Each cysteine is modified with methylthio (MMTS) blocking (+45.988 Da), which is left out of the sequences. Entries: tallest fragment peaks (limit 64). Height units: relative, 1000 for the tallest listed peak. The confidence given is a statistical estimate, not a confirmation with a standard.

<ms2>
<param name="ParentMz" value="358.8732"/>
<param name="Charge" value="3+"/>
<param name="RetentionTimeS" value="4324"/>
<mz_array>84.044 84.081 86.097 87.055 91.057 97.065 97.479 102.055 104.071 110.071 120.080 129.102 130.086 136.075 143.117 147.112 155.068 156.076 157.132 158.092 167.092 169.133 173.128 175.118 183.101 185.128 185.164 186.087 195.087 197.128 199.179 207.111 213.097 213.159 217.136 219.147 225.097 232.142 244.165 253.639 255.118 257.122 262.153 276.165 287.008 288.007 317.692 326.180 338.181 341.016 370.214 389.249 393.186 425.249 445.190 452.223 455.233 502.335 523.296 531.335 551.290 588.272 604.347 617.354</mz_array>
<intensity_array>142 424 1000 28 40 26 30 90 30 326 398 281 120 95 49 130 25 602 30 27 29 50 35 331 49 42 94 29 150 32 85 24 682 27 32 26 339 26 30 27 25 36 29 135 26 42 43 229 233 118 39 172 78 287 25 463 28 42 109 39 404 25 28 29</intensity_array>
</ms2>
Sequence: SHINVVVIGH (0.99)
PTMs: none
Chemical formula: C48H79N15O13
Calculated monoisotopic mass: 1073.5982 Da
Intensity explained: 57%
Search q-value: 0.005
Source protein: Elongation factor 1-alpha (TEF1, P02994)
Neutral mass: 1073.598 Da
Peptide ends: one end was not made by the enzyme
Stretches of unproven order: S1-H2
Identified fragments: 86.10 [L/I immonium], 213.10 [y2], 156.08 [y1], 452.22 [b4], 551.29 [b5], 225.10 [b2], 110.07 [H immonium], 425.25 [y4], 338.18 [b3], 326.18 [y3], 195.09 [y2-H2O], 523.30 [a5], 185.16 [internal VI-CO], 87.06 [N immonium], 213.16 [internal VI]

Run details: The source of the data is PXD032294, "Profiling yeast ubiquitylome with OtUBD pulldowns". Organism: Saccharomyces cerevisiae. The sample: material: whole cell lysate, affinity pulldown eluate; medium: YPD; time: mid-exponential phase. Protease for the digest: trypsin. The measurements were made on Q Exactive.